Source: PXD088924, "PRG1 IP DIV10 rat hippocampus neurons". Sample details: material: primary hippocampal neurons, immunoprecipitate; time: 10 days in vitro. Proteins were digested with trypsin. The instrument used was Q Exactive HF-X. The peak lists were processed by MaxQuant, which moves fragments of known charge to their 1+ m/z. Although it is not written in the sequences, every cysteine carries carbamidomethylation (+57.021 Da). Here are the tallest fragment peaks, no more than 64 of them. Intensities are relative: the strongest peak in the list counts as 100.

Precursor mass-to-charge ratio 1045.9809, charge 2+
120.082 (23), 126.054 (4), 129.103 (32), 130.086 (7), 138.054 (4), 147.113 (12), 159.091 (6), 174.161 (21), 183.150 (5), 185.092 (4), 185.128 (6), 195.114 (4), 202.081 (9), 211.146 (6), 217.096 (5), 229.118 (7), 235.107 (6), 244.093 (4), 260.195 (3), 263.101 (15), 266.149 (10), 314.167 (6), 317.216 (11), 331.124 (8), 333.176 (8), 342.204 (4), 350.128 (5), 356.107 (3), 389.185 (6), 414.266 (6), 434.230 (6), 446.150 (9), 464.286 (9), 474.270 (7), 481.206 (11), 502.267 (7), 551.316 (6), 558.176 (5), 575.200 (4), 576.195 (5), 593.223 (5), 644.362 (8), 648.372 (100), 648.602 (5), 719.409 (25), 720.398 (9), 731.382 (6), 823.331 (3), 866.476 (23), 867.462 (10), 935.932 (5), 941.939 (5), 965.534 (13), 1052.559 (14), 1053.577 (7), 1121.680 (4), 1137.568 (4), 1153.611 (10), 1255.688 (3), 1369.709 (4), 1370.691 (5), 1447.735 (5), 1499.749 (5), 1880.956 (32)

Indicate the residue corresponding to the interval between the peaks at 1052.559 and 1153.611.
Delta = 101.052; match: threonine (T) (residue mass 101.048).

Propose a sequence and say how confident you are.
1. FDSNEEDTTSVFAPSFGLK	99%

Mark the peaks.
ion	m/z
immonium F	120.082
y1-H2O	129.103
y1-NH3	130.086
y1	147.113
internal-PS	185.092
internal-SN	202.081
a2	235.107
internal-NE	244.093
y2	260.195
b2	263.101
y3	317.216
internal-SNE	331.124
b3	350.128
internal-DSNE	446.150
y4	464.286
y9-H2O++	474.270
internal-PSFGL	502.267
y5	551.316
b5-H2O	575.200
b5-NH3	576.195
b5	593.223
y6	648.372
y7	719.409
y8	866.476
y9	965.534
y10	1052.559
y11	1153.611
y13	1369.709

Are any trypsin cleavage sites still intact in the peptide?
No missed cleavages.